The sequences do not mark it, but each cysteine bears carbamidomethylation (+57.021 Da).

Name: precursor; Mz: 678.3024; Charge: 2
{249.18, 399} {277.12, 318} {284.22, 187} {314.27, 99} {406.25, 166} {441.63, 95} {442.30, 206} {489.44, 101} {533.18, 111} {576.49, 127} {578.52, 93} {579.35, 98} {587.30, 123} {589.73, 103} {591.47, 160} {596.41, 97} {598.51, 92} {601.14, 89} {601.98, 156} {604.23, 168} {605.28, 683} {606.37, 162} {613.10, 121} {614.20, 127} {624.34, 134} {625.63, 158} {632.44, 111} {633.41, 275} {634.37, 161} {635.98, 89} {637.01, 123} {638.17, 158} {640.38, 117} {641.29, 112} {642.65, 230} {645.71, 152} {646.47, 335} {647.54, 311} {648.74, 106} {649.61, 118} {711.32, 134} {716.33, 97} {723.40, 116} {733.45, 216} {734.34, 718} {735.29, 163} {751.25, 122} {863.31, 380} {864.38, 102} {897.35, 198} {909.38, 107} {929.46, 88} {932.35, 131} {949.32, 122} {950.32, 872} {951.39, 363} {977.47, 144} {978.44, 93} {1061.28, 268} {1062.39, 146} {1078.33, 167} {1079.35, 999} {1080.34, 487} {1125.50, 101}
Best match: YLESEEYQER(+10)
Estimated confidence: almost certain, 99%
Molecular formula: C52[13C]6H84N10[15N]4O23
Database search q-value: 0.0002
Source protein: Small ribosomal subunit protein mS40 (MRPS18B, Q9Y676)
Protein positions: 58-67
Taxon: Homo sapiens
Neutral mass: 1354.590 Da
Peaks accounted for: {"y2": 314.27, "y3": 442.30, "y4": 605.28, "y5": 734.34, "y6": 863.31, "y7": 950.32, "y8": 1079.35, "b2": 277.12, "b3": 406.25, "b6": 751.25, "y4-H2O": 587.30, "y5-H2O": 716.33, "y7-H2O": 932.35, "b5-H2O": 604.23, "a2": 249.18, "y4 iso1": 606.37, "y5 iso1": 735.29, "y6 iso1": 864.38, "y7 iso1": 951.39, "y8 iso1": 1080.34}

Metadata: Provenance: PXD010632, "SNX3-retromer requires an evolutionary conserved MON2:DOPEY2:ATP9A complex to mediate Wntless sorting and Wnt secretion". The biological source of the sample is Homo sapiens. Sample details: strain: RPE-1; material: cell lysate; extract: GFP nanotrap immunoprecipitation; silac channels: GFP (light), GFP-SNX3 (medium), GFP-SNX12 (heavy). For digestion, trypsin was used. Fragmentation was carried out by CID, with LTQ Orbitrap Velos as the instrument. Fragment m/z values are accurate only to about 0.5.